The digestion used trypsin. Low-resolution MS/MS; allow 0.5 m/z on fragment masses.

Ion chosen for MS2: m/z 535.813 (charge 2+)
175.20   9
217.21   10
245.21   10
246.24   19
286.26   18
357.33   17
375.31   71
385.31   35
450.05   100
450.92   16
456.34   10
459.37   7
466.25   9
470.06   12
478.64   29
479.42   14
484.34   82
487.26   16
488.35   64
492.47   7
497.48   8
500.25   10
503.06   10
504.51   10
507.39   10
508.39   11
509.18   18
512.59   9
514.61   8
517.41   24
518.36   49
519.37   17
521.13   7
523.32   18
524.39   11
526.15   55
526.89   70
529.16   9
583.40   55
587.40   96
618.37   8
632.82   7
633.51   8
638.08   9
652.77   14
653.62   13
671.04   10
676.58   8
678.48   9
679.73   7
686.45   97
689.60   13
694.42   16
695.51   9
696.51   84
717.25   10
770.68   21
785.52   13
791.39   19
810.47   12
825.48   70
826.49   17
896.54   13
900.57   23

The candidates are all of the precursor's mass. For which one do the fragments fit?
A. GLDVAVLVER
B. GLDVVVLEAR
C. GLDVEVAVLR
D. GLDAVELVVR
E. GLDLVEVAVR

Answer: B
b and y ions matched: 10 for A, 17 for B, 10 for C, 9 for D and 7 for E.

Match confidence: 99%
Assignments: y1 175.20, y2 246.24, b3 286.26, a4 or y3-H2O 357.33, y3 375.31, b4 385.31, b5-H2O 466.25, b5 484.34, y4 488.35, y9++ 507.39, p-H2O++ 526.89, b6 583.40, y5 587.40, b7-H2O 678.48, y6 686.45, b7 696.51, y7 785.52, b8 825.48, b8 M+1 826.49, b9 896.54, y8 900.57